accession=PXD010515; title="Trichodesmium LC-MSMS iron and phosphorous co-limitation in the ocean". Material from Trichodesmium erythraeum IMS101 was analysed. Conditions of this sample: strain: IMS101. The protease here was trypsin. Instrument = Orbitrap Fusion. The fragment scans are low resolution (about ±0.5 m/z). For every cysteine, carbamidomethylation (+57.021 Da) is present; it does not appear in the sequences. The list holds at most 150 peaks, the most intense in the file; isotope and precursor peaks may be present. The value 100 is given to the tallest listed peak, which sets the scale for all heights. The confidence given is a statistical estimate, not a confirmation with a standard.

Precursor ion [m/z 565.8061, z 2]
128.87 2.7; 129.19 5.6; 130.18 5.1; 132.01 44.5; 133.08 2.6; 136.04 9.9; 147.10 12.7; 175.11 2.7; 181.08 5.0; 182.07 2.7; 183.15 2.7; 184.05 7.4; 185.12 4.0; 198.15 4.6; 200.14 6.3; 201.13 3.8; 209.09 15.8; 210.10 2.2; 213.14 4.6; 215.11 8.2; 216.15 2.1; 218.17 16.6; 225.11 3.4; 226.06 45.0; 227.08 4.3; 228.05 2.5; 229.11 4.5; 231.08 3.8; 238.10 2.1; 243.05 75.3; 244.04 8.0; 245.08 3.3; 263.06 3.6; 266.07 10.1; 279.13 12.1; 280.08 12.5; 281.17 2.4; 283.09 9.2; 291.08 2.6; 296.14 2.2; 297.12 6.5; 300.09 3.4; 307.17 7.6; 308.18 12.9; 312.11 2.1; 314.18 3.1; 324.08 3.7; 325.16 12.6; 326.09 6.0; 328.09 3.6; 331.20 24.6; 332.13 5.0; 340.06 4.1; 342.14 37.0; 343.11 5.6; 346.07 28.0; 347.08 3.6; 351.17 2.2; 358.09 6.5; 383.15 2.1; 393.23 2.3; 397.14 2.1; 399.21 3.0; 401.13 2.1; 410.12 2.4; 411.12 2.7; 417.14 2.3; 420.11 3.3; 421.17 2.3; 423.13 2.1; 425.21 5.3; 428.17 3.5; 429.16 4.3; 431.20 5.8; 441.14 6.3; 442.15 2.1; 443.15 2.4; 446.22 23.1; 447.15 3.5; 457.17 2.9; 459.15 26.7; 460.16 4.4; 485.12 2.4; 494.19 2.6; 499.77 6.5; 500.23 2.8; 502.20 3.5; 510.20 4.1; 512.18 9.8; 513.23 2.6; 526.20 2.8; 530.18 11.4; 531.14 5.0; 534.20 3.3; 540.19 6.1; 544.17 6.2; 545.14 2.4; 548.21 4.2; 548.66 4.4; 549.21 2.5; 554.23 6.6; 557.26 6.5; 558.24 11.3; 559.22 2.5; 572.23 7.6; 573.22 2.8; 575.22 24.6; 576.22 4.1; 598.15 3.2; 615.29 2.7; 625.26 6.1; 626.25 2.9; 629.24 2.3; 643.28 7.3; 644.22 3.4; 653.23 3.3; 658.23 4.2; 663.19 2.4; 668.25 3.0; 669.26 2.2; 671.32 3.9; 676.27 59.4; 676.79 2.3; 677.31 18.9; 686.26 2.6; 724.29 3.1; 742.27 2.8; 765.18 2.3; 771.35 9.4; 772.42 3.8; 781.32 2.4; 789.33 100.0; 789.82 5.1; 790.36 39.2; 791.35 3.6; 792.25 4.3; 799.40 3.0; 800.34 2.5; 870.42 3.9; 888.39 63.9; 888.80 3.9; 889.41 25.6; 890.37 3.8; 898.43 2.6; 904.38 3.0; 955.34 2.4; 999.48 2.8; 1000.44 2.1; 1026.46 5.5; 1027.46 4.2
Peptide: NQVLTEDLAK (confidence 0.99)
Formula: C48H83N13O18; Monoisotopic mass: 1129.5979 Da; Bonds covered: 8 of 9; Order not shown by the fragments: N1-Q2
Fragment ions: 789.33 -> y7+ | 243.05 -> b2+ | 888.39 -> y8+ | 676.27 -> y6+ | 226.06 -> b2-NH3+ | 342.14 -> b3+ | 331.20 -> y3+ | 575.22 -> y5+ | 446.22 -> y4+ | 218.17 -> y2+ | 147.10 -> y1+ | 325.16 -> b3-NH3+ | 279.13 -> y5-H2O++ | 558.24 -> y5-NH3+ | 771.35 -> y7-H2O+ | 215.11 -> a2+ | 200.14 -> y2-H2O+ | 576.22 -> y5+ M+1 | 870.42 -> y8-H2O+ | 324.08 -> b3-H2O+ | 447.15 -> y4+ M+1 | 428.17 -> y4-H2O+ | 225.11 -> b2-H2O+ | 668.25 -> b6-NH3+ | 559.22 -> y5-NH3+ M+1